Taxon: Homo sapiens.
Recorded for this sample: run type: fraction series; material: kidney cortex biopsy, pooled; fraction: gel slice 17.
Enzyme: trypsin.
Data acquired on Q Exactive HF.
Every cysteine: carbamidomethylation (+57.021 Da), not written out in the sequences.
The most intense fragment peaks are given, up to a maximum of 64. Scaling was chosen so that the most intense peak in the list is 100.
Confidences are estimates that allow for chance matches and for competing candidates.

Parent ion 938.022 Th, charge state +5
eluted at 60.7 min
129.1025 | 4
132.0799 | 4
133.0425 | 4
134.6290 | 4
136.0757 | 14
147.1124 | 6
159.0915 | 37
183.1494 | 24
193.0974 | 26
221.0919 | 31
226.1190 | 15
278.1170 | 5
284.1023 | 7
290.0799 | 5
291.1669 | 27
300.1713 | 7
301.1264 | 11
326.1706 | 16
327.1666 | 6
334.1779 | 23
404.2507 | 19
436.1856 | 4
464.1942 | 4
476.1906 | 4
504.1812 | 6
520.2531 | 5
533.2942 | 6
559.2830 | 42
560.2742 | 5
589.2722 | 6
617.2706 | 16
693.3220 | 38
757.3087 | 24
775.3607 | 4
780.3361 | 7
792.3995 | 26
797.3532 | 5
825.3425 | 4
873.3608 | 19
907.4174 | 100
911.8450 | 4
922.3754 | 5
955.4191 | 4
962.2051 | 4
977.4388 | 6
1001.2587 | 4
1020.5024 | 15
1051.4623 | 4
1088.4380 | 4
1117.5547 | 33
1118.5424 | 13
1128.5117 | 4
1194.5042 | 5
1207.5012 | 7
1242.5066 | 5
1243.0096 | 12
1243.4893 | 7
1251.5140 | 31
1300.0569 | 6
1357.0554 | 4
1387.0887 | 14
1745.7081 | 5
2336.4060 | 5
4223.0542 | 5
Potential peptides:
- GYIWNYGTLPQTWEDPHEKDKSTNCFGDNDPIDVCEIGSK (90%)
PTMs: only the fixed ones
Elemental formula: C205H297N53O70S2
Calculated monoisotopic mass: 4685.0751 Da
Backbone bonds with an ion: 15 of 39
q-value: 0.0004
Source protein: Inorganic pyrophosphatase 2, mitochondrial (PPA2, Q9H2U2)
Protein's organism: Homo sapiens
Residues the ladder does not order: G1-Y2, N5-Y6, G7-T8, L9-D20, K21-D30, G38-S39
Annotation: [(129.1025, "y1-H2O"), (133.0425, "immonium C(cam)"), (136.0757, "immonium Y"), (147.1124, "y1"), (159.0915, "immonium W"), (193.0974, "a2"), (221.0919, "b2"), (226.1190, "internal PQ"), (290.0799, "internal CE"), (291.1669, "y3"), (300.1713, "internal IW"), (326.1706, "internal DPI"), (327.1666, "internal PQT"), (334.1779, "b3"), (404.2507, "y4"), (436.1856, "internal NYGT"), (464.1942, "internal WNY"), (520.2531, "b4"), (533.2942, "y5"), (559.2830, "y10++"), (617.2706, "b5-NH3"), (693.3220, "y6"), (775.3607, "y7-NH3"), (780.3361, "b6-NH3"), (792.3995, "y7"), (797.3532, "b6"), (907.4174, "y8"), (955.4191, "b8"), (1020.5024, "y9"), (1117.5547, "y10"), (1128.5117, "y20++")]